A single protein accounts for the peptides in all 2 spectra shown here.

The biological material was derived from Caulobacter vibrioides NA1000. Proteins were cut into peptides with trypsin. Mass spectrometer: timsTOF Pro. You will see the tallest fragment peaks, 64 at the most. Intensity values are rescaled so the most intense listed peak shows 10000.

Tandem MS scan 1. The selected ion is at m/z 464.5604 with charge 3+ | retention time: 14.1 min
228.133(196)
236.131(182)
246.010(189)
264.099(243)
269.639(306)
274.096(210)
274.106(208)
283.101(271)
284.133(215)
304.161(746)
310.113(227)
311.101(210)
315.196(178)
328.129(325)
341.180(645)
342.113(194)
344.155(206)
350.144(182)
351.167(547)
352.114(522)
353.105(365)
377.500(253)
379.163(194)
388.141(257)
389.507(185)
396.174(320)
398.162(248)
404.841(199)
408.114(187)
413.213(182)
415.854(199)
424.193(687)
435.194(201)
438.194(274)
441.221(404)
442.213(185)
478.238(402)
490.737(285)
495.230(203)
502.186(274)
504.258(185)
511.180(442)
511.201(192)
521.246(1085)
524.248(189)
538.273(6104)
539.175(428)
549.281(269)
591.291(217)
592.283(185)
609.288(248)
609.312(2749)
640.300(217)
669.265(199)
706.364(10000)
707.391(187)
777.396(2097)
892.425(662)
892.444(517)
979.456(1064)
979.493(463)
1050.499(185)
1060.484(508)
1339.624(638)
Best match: LNNASDAPAPHER
Match probability: 99%
Marked peaks: y2 = 304.16; y3 = 441.22; y4 = 538.27; y4^2 = 269.64; y5 = 609.31; y6 = 706.36; y7 = 777.40; y8 = 892.43; y9 = 979.46; y10 = 1050.50; b2 = 228.13; b4 = 413.21; b12^2 = 609.29; y3-NH3 = 424.19; y4-NH3 = 521.25; y5-H2O = 591.29; y5-NH3 = 592.28; APHE internal = 435.19

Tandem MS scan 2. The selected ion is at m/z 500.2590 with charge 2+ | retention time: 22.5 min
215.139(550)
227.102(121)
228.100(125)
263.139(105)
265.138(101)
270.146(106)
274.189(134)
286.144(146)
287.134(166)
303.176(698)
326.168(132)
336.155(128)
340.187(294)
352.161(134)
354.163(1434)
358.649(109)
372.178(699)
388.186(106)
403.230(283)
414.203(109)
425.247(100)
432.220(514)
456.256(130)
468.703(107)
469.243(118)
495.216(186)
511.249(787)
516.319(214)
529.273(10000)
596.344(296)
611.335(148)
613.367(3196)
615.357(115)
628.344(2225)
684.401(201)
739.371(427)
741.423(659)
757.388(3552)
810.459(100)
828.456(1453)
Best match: EIEVPEQR
Match probability: 99%
Marked peaks: y2 = 303.18; y3 = 432.22; y4 = 529.27; y4^2 = 265.14; y5 = 628.34; y6 = 757.39; b3 = 372.18; y3-H2O = 414.20; y6-H2O = 739.37; b3-H2O = 354.16; a2 = 215.14; PE internal = 227.10

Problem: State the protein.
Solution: UvrABC system protein A (uvrA, A0A0H3CB72).

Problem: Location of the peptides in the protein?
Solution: EIEVPEQR (607-614), LNNASDAPAPHER (672-684).

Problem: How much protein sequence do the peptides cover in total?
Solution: Residues covered: 21; residues in the protein: 968; coverage: 2%.